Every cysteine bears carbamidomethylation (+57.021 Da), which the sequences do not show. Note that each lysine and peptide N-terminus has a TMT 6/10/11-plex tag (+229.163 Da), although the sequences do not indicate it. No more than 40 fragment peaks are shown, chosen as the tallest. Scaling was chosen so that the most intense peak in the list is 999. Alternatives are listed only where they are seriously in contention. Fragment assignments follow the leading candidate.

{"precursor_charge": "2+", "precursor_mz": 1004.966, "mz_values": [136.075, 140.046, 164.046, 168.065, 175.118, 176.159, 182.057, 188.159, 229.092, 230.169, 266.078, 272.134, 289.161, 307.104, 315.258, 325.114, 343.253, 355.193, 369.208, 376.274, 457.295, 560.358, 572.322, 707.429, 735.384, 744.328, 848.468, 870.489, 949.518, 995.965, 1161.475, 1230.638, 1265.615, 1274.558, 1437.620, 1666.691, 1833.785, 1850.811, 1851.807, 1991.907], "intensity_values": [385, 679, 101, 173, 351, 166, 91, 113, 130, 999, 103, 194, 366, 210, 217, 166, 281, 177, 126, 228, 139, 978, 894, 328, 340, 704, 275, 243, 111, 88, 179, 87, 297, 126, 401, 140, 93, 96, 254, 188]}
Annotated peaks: 175.118 y1 +R | 289.161 y2 +N | 744.328 y5 +YYE | 1161.475 y9 | 1274.558 y10 +I | 1437.620 y11 +Y | 1666.691 y13 +ND | 343.253 b1 +L | 457.295 b2 +N | 572.322 b3 +D | 735.384 b4 +Y | 848.468 b5 +I | 949.518 b6 +T | 1265.615 b9 +SND | 272.134 y2-NH3 | 315.258 a1 | 995.965 parent-H2O++ | 136.075 Y immonium | 230.169 tag ion
Shortlist:
1. LNDYITSNDYYENR, probable
Elemental formula: C85[13C]4H130N21[15N]O31
Calculated mass: 2007.9377 Da
Measured neutral mass: 2007.917 Da

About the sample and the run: The sample was taken from Nematostella vectensis. Experimental condition: material: decellularized mesoglea (extracellular matrix). Digestion enzyme: trypsin. Spectra were acquired on Q Exactive.